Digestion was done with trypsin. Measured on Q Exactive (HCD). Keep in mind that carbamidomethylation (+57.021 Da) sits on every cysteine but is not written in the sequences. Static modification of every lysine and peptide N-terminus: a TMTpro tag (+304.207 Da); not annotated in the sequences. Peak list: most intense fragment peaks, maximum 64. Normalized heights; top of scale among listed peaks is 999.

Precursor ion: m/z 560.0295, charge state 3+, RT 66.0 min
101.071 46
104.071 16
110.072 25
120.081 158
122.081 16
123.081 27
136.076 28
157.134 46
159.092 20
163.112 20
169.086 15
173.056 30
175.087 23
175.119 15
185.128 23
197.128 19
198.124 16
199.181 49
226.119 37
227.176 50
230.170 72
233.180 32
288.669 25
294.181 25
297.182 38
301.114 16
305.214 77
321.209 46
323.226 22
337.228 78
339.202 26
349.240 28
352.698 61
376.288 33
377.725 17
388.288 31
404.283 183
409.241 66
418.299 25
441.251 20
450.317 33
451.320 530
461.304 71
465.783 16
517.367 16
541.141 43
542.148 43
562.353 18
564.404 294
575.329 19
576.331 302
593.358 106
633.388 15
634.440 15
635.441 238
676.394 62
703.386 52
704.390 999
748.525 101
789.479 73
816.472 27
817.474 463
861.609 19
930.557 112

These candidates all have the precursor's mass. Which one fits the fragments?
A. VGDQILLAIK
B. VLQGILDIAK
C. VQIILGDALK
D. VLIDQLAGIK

VGDQILLAIK, option A.

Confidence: 0.99
Fragment annotation:
m/z 451.32: y1 +K
m/z 564.40: y2 +I
m/z 635.44: y3 +A
m/z 748.53: y4 +L
m/z 861.61: y5 +L
m/z 404.28: b1 +V
m/z 461.30: b2 +G
m/z 576.33: b3 +D
m/z 704.39: b4 +Q
m/z 817.47: b5 +I
m/z 930.56: b6 +L
m/z 376.29: a1
m/z 676.39: a4
m/z 789.48: a5
m/z 157.13: LA-CO internal
m/z 173.06: GD internal
m/z 185.13: LA internal
m/z 199.18: IL-CO internal
m/z 227.18: IL internal
m/z 301.11: GDQ internal
m/z 101.07: Imm-Q
m/z 305.21: intact tag